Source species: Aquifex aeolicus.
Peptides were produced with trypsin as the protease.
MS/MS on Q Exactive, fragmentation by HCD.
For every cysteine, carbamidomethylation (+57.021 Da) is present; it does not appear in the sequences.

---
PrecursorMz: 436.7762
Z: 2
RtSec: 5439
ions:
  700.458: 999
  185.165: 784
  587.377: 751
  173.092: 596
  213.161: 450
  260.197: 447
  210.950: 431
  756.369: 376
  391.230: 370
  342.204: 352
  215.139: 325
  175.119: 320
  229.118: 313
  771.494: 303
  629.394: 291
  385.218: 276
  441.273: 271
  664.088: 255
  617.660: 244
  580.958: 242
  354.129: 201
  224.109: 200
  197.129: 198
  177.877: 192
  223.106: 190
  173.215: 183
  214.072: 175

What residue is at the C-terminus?
Lysine (K)

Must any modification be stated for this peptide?
No modifications to list.

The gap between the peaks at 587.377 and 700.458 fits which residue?
A residue mass of 113.084, that of leucine or isoleucine (L/I), matches the observed gap of 113.081.

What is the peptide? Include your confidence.
TAIDLVLK (99%)

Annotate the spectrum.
{"b2+": 173.092, "y2+": 260.197, "int(IDL)": 342.204, "int(IDLV)": 441.273, "y5+": 587.377, "y6+": 700.458, "y7+": 771.494}

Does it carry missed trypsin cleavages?
None.

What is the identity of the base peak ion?
m/z 700.458 represents y6+, namely the last 6 residues (IDLVLK), charge 1+.

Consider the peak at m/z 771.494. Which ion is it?
The ion y7+ gives the peak at m/z 771.494; it corresponds to the last 7 residues (AIDLVLK), charge 1+.